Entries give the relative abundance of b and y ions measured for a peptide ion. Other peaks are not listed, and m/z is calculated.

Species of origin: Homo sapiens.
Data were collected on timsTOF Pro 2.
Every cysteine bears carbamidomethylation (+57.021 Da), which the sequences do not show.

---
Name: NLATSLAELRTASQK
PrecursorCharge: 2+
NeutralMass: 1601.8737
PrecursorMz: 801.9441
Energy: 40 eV
mz: [228.134,671.372,803.473,1003.553,1116.637,1203.669,1375.754]
rel: [999,602,354,261,416,645,261]
assignment: ["b2","b7","y7","y9","y10","y11","y13"]

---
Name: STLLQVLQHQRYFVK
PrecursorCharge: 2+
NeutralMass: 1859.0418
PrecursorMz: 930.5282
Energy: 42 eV
mz: [642.382,712.414,840.473,977.532,1105.590,1148.642,1218.674]
rel: [999,384,807,135,352,634,160]
assignment: ["b6","y5","y6","y7","y8","b10","y9"]

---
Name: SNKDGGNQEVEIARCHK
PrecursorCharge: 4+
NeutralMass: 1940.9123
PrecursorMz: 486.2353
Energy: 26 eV
mz: [444.202,457.237,506.771,571.293,600.303,635.322,671.341,673.290,692.344,749.866,784.425,801.349,806.878,913.467,1012.536]
rel: [246,869,999,733,324,759,493,357,493,629,564,428,681,298,610]
assignment: ["y3","y7 2+","y8 2+","y9 2+","y4","y10 2+","y5","b7","y11 2+","b14 2+","y6","b8","y14 2+","y7","y8"]

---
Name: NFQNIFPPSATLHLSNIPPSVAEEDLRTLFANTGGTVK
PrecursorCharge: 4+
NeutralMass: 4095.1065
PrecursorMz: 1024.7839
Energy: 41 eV
mz: [390.177,504.220,617.304,764.373,1101.574]
rel: [733,593,999,551,799]
assignment: ["b3","b4","b5","b6","y21 2+"]

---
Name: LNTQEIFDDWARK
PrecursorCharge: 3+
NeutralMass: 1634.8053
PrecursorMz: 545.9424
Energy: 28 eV
mz: [329.182,374.251,395.696,457.241,469.230,525.772,560.330,586.283,590.293,654.323,675.357,699.367,704.846,745.357,761.868,790.384,937.453,1050.537,1076.490,1179.579,1262.569,1307.638]
rel: [387,741,983,596,736,886,822,188,811,338,634,569,677,537,730,703,999,483,768,580,328,118]
assignment: ["b3","y3","y6 2+","b4","y7 2+","y8 2+","y4","b5","y9 2+","y10 2+","y5","b6","y11 2+","b12 2+","y12 2+","y6","y7","y8","b9","y9","b10","y10"]